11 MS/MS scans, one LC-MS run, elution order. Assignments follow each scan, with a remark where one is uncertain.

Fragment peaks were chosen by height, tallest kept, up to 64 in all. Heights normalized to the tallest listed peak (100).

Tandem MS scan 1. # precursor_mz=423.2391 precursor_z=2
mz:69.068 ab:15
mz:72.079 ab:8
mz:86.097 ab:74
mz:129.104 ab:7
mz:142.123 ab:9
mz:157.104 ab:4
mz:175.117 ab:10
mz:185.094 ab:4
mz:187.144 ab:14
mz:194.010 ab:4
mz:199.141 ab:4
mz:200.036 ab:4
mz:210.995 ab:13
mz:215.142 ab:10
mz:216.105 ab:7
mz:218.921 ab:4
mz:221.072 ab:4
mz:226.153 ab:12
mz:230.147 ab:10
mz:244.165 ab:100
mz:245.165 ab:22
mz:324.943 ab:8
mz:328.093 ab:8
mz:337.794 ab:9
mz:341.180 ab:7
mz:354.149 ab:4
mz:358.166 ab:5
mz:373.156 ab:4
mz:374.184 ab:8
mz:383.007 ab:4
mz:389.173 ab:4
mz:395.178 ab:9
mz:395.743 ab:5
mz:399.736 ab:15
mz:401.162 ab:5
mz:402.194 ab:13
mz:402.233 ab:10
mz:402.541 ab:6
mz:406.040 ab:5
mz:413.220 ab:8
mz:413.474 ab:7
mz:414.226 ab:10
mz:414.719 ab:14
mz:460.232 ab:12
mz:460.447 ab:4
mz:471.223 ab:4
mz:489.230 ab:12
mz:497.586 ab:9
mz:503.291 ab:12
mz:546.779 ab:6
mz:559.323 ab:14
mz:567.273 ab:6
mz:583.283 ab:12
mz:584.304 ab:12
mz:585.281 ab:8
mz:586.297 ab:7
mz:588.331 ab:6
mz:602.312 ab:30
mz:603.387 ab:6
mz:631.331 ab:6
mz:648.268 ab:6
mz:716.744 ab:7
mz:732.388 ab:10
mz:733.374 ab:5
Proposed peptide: ITK[+43.0058]TDPK
Conf.: 65%
Runners-up: [+43.0058]-ITKTDPK 10%; none of these 25%
Matched peaks for the first candidate: 244.165 y2; 460.232 y4; 631.331 y5; 732.388 y6; 215.142 b2; 602.312 b5; 226.153 y2-H2O; 341.180 y3-H2O; 584.304 b5-H2O; 585.281 b5-NH3; 187.144 a2; 414.719 precursor-NH3++; 489.230 internal TK[+43.0058]TD; 86.097 L/I immonium

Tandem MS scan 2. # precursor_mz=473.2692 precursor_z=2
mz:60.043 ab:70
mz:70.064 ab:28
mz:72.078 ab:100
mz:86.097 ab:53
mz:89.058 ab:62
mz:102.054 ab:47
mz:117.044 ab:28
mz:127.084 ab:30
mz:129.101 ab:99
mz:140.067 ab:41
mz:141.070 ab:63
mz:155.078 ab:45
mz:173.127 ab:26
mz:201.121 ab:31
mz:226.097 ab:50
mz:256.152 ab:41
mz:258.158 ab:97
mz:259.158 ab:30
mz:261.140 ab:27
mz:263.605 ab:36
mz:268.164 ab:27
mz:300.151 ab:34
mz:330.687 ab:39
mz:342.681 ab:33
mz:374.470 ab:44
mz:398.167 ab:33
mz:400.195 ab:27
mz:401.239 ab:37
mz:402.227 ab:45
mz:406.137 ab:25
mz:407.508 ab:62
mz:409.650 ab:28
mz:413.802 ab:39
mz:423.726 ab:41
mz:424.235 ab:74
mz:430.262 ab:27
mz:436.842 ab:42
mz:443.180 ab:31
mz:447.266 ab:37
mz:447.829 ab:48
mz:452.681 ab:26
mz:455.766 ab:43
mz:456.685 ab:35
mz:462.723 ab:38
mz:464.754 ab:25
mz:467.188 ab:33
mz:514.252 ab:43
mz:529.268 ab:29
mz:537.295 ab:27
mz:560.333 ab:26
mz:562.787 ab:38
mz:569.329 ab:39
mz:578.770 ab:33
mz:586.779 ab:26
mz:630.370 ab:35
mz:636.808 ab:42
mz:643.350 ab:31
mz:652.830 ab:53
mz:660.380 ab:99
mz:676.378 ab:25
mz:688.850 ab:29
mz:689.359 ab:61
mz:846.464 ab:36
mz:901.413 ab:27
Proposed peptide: VWNVTK[+43.0058]R
Conf.: 35%
Runners-up: none of these 65%
Matched peaks: 447.266 y3; 660.380 y5; 330.687 y5++; 846.464 y6; 423.726 y6++; 400.195 b3; 643.350 y5-NH3; 258.158 a2; 464.754 precursor-NH3++; 72.078 V immonium

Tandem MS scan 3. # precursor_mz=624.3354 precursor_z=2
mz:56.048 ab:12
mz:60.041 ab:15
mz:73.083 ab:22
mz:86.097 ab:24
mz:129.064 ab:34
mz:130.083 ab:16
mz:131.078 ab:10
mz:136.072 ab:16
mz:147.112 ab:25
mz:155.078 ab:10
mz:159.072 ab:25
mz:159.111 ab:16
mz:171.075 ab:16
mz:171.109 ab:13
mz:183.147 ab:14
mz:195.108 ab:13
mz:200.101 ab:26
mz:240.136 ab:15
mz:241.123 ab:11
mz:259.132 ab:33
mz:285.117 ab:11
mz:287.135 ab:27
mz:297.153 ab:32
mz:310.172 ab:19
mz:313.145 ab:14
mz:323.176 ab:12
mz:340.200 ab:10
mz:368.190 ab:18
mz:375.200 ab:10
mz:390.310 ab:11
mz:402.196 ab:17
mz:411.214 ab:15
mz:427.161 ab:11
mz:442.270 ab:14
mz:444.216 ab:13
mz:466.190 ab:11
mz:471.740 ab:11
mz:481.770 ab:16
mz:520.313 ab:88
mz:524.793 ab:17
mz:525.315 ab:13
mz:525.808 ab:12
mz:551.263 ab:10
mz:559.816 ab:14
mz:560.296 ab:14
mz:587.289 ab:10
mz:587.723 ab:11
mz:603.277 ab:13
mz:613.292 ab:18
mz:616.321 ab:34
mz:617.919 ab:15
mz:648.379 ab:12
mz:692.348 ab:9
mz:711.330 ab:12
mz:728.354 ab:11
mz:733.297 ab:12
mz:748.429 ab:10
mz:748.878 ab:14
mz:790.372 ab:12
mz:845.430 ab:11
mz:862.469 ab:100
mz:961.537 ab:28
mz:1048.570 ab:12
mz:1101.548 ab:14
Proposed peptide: AGASVNN[+0.9840]IPLYK
Conf.: 65%
Runners-up: AGASVN[+0.9840]NIPLYK 25%
Matched peaks for the first candidate: 147.112 y1; 310.172 y2; 520.313 y4; 748.429 y6; 862.469 y7; 961.537 y8; 1048.570 y9; 524.793 y9++; 560.296 y10++; 129.064 b2; 200.101 b3; 287.135 b4; 728.354 b8; 1101.548 b11; 845.430 y7-NH3; 368.190 b5-H2O; 711.330 b8-NH3; 86.097 L/I immonium

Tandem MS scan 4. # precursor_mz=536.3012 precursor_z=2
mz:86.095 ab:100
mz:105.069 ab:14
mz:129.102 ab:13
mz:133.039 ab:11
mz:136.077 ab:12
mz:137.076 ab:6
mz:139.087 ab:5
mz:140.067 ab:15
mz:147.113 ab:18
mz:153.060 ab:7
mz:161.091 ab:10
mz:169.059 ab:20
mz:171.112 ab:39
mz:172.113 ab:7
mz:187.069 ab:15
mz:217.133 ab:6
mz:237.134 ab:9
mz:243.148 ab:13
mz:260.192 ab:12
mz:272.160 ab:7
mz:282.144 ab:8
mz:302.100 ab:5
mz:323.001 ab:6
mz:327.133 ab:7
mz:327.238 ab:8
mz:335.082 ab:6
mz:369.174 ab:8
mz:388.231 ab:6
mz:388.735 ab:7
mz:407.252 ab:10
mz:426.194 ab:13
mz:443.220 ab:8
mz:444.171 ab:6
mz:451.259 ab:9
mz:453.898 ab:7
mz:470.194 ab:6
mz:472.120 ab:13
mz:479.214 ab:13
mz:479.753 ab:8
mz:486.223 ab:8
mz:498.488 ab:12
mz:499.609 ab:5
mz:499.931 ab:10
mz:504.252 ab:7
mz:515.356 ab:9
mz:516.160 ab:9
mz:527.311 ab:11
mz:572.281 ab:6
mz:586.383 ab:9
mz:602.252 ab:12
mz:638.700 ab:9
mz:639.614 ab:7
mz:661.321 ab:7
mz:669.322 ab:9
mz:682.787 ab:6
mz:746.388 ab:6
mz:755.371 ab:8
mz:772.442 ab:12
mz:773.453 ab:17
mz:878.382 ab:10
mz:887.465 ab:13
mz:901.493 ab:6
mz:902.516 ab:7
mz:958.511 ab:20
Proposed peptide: LGES[+27.9949]AAIAAIK
Conf.: 40%
Runners-up: LGES[+27.9949]AAIAALK 40%; none of these 20%
Matched peaks for the first candidate: 147.113 y1; 260.192 y2; 515.356 y5; 586.383 y6; 772.442 y8; 901.493 y9; 451.259 y9++; 958.511 y10; 171.112 b2; 486.223 b5; 129.102 y1-H2O; 282.144 b3-H2O; 272.160 a3; 86.095 L/I immonium

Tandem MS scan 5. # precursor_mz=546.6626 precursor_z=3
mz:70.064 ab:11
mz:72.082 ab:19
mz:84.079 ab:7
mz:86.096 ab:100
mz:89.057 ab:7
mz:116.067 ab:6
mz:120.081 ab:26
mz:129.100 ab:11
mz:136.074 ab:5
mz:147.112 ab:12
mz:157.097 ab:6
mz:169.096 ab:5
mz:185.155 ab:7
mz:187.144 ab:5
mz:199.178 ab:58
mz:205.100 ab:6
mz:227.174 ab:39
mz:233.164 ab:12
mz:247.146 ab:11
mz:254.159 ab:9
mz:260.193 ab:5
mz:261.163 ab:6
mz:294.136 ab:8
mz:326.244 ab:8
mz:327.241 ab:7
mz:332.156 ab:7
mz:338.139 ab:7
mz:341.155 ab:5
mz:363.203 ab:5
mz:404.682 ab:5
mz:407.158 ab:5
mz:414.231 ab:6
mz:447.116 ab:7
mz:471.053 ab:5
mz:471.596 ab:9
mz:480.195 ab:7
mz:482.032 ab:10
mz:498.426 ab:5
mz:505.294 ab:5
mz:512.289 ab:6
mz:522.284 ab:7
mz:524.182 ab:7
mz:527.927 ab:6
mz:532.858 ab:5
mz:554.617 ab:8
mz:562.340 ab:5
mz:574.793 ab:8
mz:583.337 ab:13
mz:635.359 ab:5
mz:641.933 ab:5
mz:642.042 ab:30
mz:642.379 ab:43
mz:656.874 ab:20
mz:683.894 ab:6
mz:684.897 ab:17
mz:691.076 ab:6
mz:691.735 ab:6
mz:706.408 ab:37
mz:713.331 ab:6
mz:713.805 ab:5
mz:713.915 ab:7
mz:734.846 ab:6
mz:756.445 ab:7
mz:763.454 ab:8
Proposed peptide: IIVFVGSPIKHEK[+43.0058]K
Conf.: 20%
Runners-up: IIVFVGSPIK[+43.0058]HEKK 10%; IIVFVGSPIKHEKK[+43.0058] 5%; none of these 65%
Matched peaks for the first candidate: 147.112 y1; 505.294 y8++; 583.337 y10++; 656.874 y11++; 706.408 y12++; 227.174 b2; 326.244 b3; 199.178 a2; 157.097 internal VG; 247.146 internal VF; 70.064 P immonium; 72.082 V immonium; 86.096 L/I immonium; 120.081 F immonium

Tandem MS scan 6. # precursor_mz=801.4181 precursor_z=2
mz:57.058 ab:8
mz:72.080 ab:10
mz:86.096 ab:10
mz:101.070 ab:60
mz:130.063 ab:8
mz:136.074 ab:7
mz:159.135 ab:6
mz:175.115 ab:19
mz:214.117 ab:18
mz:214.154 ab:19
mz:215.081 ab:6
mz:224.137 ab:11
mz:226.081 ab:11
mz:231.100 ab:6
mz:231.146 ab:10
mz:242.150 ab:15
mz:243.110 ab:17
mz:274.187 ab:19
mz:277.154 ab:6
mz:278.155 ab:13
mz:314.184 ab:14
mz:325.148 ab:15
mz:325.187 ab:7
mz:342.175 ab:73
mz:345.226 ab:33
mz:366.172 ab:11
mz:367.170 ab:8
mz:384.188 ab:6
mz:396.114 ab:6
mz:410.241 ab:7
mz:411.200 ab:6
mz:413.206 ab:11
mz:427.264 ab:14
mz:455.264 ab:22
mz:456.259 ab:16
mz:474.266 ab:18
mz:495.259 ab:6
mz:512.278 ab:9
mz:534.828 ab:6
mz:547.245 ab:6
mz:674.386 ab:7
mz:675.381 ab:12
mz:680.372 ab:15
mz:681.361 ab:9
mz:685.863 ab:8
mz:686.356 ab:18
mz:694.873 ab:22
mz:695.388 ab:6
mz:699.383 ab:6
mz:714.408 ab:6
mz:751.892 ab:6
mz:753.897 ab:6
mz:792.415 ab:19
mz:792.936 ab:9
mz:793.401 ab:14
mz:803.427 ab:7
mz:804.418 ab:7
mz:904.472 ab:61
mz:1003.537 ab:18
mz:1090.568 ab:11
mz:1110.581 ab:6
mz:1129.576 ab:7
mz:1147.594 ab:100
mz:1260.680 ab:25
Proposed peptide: VNQIGSVTES[+27.9949]IEAVK
Conf.: 55%
Runners-up: none of these 45%
Matched peaks: 674.386 y6; 803.427 y7; 904.472 y8; 1003.537 y9; 1090.568 y10; 1147.594 y11; 1260.680 y12; 694.873 y13++; 751.892 y14++; 214.117 b2; 342.175 b3; 455.264 b4; 512.278 b5; 1129.576 y11-H2O; 685.863 y13-H2O++; 686.356 y13-NH3++; 325.148 b3-NH3; 495.259 b5-NH3; 680.372 b7-H2O; 681.361 b7-NH3; 314.184 a3; 792.415 precursor-H2O++; 231.100 internal TE; 242.150 internal QI; 243.110 internal NQ; 72.080 V immonium; 86.096 L/I immonium; 101.070 Q immonium

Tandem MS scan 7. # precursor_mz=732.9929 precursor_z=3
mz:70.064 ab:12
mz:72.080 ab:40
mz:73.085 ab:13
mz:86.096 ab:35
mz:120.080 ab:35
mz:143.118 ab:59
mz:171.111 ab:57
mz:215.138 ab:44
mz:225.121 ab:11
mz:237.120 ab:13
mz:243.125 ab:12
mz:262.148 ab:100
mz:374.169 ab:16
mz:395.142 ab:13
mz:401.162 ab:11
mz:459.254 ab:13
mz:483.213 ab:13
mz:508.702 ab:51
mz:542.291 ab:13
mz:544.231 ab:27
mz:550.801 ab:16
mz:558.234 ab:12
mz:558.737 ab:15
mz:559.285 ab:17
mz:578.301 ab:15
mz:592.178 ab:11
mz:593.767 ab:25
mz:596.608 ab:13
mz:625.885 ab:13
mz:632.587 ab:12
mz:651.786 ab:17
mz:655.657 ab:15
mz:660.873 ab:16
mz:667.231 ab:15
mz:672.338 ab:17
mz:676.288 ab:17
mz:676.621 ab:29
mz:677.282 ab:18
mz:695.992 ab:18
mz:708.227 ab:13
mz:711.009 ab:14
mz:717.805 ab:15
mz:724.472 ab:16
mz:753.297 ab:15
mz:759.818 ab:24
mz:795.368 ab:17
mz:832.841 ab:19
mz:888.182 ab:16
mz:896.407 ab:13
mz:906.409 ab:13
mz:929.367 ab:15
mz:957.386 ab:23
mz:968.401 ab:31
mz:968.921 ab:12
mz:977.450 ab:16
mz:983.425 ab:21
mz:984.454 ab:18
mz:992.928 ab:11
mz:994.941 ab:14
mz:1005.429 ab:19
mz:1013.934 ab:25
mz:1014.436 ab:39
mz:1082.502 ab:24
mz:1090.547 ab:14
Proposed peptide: GILGYTEEDVVSTDFVGDSR, carrying a calcium ion in place of two protons (+37.947 Da) at an undetermined site
Conf.: 40%
Runners-up: none of these 60%
Matched peaks: 262.148 y2; 795.368 y7; 896.407 y8; 983.425 y9; 1082.502 y10; 957.386 y17++; 1013.934 y18++; 676.288 y18+++; 171.111 b2; 483.213 y9-H2O++; 1005.429 y18-NH3++; 143.118 a2; 72.080 V immonium; 86.096 L/I immonium; 120.080 F immonium; 676.621 y18+++ isotope; 1014.436 y18++ isotope

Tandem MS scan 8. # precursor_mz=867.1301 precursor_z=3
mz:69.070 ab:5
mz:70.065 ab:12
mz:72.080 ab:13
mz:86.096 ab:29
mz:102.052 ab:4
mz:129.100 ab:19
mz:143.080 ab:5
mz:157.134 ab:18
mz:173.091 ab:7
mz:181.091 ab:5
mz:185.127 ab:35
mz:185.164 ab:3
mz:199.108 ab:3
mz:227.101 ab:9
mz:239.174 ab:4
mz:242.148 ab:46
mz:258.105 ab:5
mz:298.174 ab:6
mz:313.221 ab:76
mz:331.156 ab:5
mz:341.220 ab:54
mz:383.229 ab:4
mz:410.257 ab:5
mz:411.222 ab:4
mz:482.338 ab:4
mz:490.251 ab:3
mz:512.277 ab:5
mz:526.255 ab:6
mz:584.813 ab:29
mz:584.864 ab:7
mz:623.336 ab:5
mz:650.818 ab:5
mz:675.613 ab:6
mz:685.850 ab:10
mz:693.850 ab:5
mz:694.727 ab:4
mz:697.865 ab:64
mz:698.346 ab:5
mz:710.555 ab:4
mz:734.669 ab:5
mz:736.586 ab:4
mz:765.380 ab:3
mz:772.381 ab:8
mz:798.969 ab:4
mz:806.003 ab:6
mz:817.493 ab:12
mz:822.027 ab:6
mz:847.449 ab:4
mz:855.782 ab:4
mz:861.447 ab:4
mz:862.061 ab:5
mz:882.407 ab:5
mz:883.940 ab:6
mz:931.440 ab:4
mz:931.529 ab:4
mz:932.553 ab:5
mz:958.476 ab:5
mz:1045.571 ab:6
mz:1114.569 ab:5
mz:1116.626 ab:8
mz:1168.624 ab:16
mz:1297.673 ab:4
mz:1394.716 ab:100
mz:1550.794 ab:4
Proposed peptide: no confident match

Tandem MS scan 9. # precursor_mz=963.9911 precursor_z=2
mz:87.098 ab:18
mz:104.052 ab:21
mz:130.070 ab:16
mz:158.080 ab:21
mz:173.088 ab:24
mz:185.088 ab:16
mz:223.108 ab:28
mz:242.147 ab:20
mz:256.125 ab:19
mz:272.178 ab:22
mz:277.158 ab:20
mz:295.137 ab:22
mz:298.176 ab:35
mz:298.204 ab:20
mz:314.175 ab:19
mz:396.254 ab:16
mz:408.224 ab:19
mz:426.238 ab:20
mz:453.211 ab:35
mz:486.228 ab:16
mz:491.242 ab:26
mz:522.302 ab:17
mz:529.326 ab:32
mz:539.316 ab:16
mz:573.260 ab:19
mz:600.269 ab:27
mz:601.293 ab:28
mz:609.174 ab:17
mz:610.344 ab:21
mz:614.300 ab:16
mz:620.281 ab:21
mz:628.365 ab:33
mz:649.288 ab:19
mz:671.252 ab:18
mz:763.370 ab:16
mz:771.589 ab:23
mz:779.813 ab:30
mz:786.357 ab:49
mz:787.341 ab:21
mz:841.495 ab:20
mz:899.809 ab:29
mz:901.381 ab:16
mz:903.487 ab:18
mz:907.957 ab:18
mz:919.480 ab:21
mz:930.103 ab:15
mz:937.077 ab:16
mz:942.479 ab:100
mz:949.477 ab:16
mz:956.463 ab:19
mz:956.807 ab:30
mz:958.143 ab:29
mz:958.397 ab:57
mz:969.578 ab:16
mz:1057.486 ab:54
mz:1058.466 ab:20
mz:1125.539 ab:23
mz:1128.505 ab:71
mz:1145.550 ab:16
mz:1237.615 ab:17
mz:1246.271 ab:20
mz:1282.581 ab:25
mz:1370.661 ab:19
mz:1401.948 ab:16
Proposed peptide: LGATTIAK[+43.0058]AVGDWFYDR
Conf.: 90%
Modifications: carbamylation on K8
Error: +2.1 ppm
Cleavages seen: 10 of 16
Residues the ladder does not order: L1-A3, T4-I6, Y15-R17
Matched peaks: 453.211 y3; 600.269 y4; 786.357 y5; 901.381 y6; 958.397 y7; 1057.486 y8; 1128.505 y9; 1370.661 y11; 242.147 b3; 628.365 b7; 969.578 b10; 1282.581 y10-NH3; 426.238 b5-H2O; 539.316 b6-H2O; 610.344 b7-H2O

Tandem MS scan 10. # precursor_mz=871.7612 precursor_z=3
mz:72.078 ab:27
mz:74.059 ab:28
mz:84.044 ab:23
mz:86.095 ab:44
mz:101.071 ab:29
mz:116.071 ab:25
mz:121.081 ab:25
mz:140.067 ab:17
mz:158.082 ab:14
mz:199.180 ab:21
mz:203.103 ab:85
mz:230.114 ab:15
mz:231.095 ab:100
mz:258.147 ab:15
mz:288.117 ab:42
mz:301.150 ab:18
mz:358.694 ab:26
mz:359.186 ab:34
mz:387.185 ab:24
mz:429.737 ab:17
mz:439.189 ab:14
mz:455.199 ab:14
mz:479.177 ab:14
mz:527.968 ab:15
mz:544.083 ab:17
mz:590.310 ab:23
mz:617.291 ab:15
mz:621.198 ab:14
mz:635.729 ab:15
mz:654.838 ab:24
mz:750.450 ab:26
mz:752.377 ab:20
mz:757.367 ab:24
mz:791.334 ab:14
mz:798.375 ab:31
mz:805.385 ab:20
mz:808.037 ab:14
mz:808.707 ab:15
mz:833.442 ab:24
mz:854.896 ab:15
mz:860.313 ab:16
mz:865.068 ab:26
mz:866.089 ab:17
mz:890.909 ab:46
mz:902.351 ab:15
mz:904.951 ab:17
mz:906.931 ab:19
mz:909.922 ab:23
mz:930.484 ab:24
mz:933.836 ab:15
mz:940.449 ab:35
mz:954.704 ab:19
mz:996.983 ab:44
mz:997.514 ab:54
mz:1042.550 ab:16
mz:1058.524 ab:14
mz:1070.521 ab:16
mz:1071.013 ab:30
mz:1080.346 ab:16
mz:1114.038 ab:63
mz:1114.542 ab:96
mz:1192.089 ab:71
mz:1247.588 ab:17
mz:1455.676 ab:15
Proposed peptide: TEGVSFLVGDLEASQGAFQYFGLR with a sodium ion in place of a proton (+21.982 Da); the site is not settled
Conf.: 35%
Runners-up: none of these 65%
Matched peaks: 930.484 y7; 1058.524 y9; 890.909 y16++; 940.449 y17++; 996.983 y18++; 1070.521 y19++; 1114.038 y20++; 1192.089 y22++; 231.095 b2; 288.117 b3; 387.185 b4; 833.442 b8; 1455.676 y13-H2O; 1247.588 y23-H2O++; 74.059 a1; 203.103 a2; 866.089 precursor-NH3+++; 72.078 V immonium; 84.044 E-H2O immonium; 86.095 L/I immonium; 101.071 Q immonium; 1114.542 y20++ isotope

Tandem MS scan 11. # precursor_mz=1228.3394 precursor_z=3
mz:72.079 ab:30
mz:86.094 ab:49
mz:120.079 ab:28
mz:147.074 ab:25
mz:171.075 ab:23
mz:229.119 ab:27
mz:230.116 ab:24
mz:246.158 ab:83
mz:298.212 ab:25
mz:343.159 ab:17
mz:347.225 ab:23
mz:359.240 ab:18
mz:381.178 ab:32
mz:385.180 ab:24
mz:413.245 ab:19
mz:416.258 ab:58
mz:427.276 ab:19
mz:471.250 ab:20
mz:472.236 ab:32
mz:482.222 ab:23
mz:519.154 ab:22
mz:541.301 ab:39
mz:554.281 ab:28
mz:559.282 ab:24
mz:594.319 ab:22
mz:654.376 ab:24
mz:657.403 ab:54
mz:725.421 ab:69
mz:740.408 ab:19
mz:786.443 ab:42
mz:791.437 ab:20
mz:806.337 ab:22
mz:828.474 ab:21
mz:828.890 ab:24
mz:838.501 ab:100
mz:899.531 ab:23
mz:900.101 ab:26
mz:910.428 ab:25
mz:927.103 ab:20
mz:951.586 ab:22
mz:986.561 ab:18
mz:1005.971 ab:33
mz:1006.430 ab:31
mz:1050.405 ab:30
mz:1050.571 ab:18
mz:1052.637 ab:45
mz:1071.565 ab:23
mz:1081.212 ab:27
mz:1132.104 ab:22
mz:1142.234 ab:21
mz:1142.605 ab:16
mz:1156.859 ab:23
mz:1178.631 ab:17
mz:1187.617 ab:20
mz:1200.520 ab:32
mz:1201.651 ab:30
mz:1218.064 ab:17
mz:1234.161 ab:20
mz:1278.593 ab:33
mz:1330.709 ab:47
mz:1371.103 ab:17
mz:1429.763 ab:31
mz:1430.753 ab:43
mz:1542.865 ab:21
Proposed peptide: no peptide assigned

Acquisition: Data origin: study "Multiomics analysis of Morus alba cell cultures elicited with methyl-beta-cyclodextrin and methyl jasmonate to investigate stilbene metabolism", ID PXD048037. The biological material was derived from Morus alba. Protein cleavage by trypsin. The fragmentation method was CID, and the measurements were made on 6550 iFunnel Q-TOF LC/MS.